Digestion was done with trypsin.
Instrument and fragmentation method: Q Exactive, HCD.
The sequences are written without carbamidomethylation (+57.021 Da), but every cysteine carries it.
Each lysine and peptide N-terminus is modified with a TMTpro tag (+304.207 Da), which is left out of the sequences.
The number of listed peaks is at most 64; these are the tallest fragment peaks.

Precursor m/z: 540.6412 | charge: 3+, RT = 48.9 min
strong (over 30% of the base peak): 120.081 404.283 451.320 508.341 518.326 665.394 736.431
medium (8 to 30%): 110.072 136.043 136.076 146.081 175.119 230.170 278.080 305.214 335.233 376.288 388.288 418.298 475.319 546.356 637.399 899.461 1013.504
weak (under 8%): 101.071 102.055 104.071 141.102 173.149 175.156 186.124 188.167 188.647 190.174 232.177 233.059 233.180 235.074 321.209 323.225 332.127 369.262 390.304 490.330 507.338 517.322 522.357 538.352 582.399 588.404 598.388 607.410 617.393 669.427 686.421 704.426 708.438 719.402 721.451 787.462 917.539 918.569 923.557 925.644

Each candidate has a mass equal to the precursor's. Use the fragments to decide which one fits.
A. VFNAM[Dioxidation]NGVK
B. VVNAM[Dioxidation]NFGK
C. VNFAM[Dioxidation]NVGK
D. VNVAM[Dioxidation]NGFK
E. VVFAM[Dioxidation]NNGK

The answer is C.

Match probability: 0.90
Ion assignments:
- 120.081: imm(F)
- 235.074: internal AM[Dioxidation]
- 278.080: internal M[Dioxidation]N
- 305.214: cleaved tag
- 376.288: a1
- 404.283: b1
- 451.320: y1
- 490.330: a2
- 508.341: y2
- 518.326: b2
- 607.410: y3
- 637.399: a3
- 665.394: b3
- 704.426: y4-NH3
- 708.438: a4
- 719.402: b4-NH3
- 721.451: y4
- 736.431: b4
- 899.461: b5
- 1013.504: b6